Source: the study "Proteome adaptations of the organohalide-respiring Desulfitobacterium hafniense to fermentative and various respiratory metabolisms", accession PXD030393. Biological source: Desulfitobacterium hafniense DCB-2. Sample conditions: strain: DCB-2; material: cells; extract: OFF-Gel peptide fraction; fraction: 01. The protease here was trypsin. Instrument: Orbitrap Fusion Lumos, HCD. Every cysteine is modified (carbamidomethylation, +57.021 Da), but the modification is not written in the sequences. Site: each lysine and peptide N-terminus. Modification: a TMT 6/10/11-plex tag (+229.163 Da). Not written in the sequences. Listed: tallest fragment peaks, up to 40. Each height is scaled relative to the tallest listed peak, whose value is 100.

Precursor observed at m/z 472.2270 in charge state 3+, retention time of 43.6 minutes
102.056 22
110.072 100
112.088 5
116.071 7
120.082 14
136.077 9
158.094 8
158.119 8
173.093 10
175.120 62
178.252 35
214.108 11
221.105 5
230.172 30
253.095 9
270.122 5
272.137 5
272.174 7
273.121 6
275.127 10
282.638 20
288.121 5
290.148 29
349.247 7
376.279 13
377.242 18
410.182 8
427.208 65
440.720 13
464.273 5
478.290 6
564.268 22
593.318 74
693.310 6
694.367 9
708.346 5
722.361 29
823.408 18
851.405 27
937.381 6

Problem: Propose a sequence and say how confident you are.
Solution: FTDEEHHDR [0.99]

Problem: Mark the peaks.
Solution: imm. H = 110.072; b3 = 593.318; y3 = 427.208; y1 = 175.120; intact tag = 230.172; b4 = 722.361; y2 = 290.148; b5 = 851.405; y4 = 564.268; imm. E = 102.056; y4 2+ = 282.638; b1 = 377.242; a5 = 823.408; imm. F = 120.082; y3 2+ = 214.108; internal HH = 275.127; a4 = 694.367; internal HD = 253.095; y3-NH3 = 410.182; y1-NH3 = 158.094; a1 = 349.247; b2 = 478.290; y7 = 937.381; y2-NH3 = 273.121; y5 = 693.310; imm. R-NH3 = 112.088; y2-H2O = 272.137

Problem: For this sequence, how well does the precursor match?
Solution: The calculated m/z comes out at 472.2231, for an error of +8.2 ppm.

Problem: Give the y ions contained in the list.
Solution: y1, y2, y3, y4, y5 and y7.

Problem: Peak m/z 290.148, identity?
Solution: Ion y2 is the peak at m/z 290.148: the last 2 residues (DR), charge 1+.